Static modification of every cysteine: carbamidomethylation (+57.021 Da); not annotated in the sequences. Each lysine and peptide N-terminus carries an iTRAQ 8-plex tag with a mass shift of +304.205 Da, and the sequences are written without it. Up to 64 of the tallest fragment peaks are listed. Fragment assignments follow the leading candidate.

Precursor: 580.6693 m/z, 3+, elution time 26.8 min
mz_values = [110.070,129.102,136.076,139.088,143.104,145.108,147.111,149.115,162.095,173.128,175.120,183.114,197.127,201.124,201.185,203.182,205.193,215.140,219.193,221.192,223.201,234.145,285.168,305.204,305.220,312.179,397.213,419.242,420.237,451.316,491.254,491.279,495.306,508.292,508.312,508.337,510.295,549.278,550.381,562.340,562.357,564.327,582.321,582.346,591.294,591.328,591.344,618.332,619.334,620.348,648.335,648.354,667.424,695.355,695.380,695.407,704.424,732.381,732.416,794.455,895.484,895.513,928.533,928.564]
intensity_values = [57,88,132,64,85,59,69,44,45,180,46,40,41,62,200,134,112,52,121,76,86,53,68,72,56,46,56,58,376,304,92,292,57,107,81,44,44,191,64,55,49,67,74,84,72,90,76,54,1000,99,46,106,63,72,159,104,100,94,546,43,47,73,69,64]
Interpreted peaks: y1 = 451.316 | y3 = 695.380 | y4 = 794.455 | b1 = 420.237 | b2 = 491.279 | b3 = 619.334 | b4 = 732.416 | b6-H2O = 928.533 | a3 = 591.344 | a4 = 704.424 | internal TV-CO = 173.128 | internal TV-H2O = 183.114 | internal IT-H2O = 197.127 | internal TV = 201.124 | internal IT = 215.140
Match: DAQLITVDEK - 99%
Error: -3.8 ppm
Cleavages seen: 7 of 9
From protein: NADH dehydrogenase [ubiquinone] iron-sulfur protein 4, mitochondrial (NDUFS4, A0ABI7XQT1)
Species: Felis catus
Neutral mass: 1738.986 Da
Order not shown by the fragments: I5-T6, D8-E9

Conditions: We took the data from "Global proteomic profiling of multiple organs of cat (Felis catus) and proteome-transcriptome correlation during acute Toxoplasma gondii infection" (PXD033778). Taxon: Felis catus. Conditions of this sample: time: 7 days post-infection. Digestion protease: trypsin. Spectrometer: TripleTOF 5600.